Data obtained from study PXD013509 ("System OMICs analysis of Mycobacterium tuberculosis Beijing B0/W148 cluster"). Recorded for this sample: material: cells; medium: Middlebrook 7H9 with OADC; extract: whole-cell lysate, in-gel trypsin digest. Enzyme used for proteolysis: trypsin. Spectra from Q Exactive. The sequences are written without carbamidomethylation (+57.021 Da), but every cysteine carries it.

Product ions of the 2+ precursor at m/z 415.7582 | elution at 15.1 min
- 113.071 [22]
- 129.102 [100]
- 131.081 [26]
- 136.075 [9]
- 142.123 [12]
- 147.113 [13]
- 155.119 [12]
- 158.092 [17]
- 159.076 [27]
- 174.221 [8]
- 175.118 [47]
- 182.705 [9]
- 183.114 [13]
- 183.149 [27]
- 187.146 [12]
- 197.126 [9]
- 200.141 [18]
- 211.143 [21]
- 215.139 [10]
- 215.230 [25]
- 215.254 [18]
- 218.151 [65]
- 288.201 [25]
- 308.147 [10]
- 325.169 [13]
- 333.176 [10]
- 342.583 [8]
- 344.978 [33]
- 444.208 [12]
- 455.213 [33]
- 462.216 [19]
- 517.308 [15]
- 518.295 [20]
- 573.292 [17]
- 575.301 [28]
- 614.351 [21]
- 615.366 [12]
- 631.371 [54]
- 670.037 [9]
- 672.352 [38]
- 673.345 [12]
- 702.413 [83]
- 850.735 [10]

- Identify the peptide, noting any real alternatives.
  KALTELR (99%)

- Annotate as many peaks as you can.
  158.092: y1-17 | 175.118: y1 | 183.114: b2-17 | 200.141: b2 | 288.201: y2 | 518.295: y4 | 614.351: y5-17 | 631.371: y5 | 702.413: y6
Apparently also in the isolation window: GTPLEDAK, 2+, precursor 415.72. Ions: 147.113: y1 | 159.076: b2 | 218.151: y2 | 333.176: y3 | 462.216: y4 | 575.301: y5 | 672.352: y6